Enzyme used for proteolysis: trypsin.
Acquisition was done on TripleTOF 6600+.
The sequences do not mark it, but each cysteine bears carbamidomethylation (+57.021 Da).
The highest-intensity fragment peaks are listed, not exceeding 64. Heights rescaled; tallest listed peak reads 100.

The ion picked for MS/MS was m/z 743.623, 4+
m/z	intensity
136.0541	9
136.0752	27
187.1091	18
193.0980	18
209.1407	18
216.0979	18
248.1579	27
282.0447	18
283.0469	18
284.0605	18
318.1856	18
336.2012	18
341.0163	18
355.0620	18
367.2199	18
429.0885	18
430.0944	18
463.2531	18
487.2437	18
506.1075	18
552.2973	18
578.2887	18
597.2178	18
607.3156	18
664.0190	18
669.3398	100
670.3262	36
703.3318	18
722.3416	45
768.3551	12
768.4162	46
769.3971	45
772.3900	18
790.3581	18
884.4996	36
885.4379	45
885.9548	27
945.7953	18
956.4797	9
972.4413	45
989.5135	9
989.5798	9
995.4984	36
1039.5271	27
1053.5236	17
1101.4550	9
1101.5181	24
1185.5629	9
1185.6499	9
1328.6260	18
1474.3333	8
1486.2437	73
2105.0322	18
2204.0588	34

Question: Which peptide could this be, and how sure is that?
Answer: HVVFGEVVDGYDVVKKVESYGSDSGATK
Confidence: 99%
Alternatives: none close

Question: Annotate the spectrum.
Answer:
m/z 669.3398: b6
m/z 1486.2437: prec++
m/z 768.4162: b7
m/z 885.4379: y17++
m/z 722.3416: y8
m/z 769.3971: y15-H2O++
m/z 972.4413: y10
m/z 995.4984: y19++
m/z 2204.0588: y21
m/z 136.0752: immonium Y
m/z 248.1579: y2
m/z 1039.5271: b10
m/z 209.1407: a2
m/z 216.0979: int(SGA)
m/z 336.2012: b3
m/z 463.2531: y5
m/z 552.2973: y16+++
m/z 578.2887: y6
m/z 1328.6260: y13
m/z 2105.0322: y20
m/z 1101.4550: y11

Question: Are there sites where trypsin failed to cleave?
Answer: Yes, 2: after K15 and K16.

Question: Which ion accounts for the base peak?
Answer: For m/z 669.3398, the assignment is b6: the first 6 residues (HVVFGE), charge 1+.

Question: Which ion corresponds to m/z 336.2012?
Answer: You are looking at b3 at m/z 336.2012, which corresponds to the first 3 residues (HVV), charge 1+.

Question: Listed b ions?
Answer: b3, b6, b7 and b10.